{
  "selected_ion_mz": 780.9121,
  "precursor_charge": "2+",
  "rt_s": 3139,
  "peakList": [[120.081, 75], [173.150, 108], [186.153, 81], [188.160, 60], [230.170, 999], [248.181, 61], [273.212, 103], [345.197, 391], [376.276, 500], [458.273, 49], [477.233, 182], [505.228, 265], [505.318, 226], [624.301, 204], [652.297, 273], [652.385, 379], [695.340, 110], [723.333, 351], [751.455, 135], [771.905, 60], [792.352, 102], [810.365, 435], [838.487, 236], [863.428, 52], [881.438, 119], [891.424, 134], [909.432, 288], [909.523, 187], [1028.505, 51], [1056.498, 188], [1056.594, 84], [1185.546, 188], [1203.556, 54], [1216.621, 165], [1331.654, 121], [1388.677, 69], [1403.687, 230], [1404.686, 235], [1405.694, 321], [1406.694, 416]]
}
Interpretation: [TMT6plex]-N[Deamidated]C[Carbamidomethyl]FASVFEK[TMT6plex] (prob. 99%)
Modified residues: a TMT 6/10/11-plex tag on the N-terminus, deamidation on N1, carbamidomethylation on C2 and a TMT 6/10/11-plex tag on K9 | Chemical formula: C65[13C]8H111N13[15N]2O20S | Mass error: +2.4 ppm | Intensity explained: 76% | Backbone bonds with an ion: 8 of 8 | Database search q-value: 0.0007 | Observed mass: 1559.810 Da | Order taken from the database: none
Assigned peaks: y(1) (376.276); y(2) (505.318); y(3) (652.385); y(4) (751.455); y(5) (838.487); y(6) (909.523); y(7) (1056.594); y(8) (1216.621); b(1) (345.197); b(2) (505.228); b(3) (652.297); b(4) (723.333); b(5) (810.365); b(6) (909.432); b(7) (1056.498); b(8) (1185.546); b(5)-H2O (792.352); b(6)-H2O (891.424); a(2) (477.233); a(3) (624.301); a(4) (695.340); a(6) (881.438); a(7) (1028.505); precursor-H2O++ (771.905); F immonium (120.081); tag ion (230.170)

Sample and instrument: The sample was obtained from Rattus norvegicus. The proteins underwent trypsin digestion. The instrument was Q Exactive, and the fragmentation method was HCD.